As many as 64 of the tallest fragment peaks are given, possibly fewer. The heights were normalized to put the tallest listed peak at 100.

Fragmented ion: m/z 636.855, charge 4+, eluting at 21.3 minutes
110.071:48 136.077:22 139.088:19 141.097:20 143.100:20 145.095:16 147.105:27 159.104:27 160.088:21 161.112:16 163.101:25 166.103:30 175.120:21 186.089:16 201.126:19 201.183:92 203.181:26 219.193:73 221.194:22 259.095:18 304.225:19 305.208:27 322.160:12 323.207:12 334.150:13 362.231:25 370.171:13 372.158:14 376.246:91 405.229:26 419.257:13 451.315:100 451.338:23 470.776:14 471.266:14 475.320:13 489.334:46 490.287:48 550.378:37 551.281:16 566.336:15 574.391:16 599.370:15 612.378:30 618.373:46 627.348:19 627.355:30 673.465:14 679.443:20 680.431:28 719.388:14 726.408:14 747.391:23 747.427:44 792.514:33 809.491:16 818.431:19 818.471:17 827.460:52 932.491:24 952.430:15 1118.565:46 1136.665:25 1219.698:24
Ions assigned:
110.071	H immonium
305.208	tag ion
362.231	b1
370.171	internal PSNA
405.229	b5-H2O++
451.315	y1
470.776	b6++
490.287	b2
566.336	y2
627.348	b3
726.408	b4
792.514	y4
827.460	b5
1136.665	b8-H2O
Peptide candidates:
* [iTRAQ8plex]-GQHVTILTTPSNAQLLDK[iTRAQ8plex] (99%)
PTMs: an iTRAQ 8-plex tag on the N-terminus and an iTRAQ 8-plex tag on K18 | Cleavages seen: 9 of 17 | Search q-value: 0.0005 | Measured neutral mass: 2543.391 Da

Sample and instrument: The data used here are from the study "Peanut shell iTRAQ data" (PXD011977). Taxon: Arachis hypogaea. The sample: run type: fraction series; material: shell; extract: high-pH reversed-phase peptide fraction; itraq channels: mixed treatment conditions. Proteolysis was carried out with trypsin. For these measurements the instrument was TripleTOF 5600.